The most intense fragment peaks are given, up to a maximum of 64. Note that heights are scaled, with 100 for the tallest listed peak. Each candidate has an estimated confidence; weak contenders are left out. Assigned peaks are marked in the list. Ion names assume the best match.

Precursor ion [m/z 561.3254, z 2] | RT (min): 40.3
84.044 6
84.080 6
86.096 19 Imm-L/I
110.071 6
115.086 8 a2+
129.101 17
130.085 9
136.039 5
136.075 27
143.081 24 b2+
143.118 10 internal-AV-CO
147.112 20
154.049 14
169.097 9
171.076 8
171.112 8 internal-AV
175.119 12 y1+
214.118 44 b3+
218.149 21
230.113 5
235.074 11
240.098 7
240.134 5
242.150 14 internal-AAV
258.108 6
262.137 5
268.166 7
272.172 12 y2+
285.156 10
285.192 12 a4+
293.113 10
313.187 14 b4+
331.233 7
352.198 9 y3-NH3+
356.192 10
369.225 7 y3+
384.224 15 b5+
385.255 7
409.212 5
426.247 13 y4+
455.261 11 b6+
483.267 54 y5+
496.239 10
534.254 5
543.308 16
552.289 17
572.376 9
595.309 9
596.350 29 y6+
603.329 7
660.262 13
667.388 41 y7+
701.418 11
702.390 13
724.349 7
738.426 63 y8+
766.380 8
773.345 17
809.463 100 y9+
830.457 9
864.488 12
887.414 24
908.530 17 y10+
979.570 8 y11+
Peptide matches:
  AAAVAAALGGPPR: confident, 99%
Mods: none
Calculated mass: 1120.6353 Da
Error: +0.9 ppm
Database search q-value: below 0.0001
Species: Toxoplasma gondii
Measured neutral mass: 1120.636 Da
Order not shown by the fragments: none
Another precursor seems to contribute: SM(ox)YEVSFDK/2 at m/z 561.24, with y1+ 147.112, b2+ 235.074, y4+ 496.239, y5+ 595.309, y6+ 724.349, y7+ 887.414

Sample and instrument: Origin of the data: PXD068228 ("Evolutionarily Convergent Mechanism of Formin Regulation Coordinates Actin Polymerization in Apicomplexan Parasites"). The material is from Toxoplasma gondii ME49. Sample conditions: strain: ME49; extract: in-gel tryptic digest. Proteins were cut into peptides with trypsin. The instrument was Orbitrap Eclipse.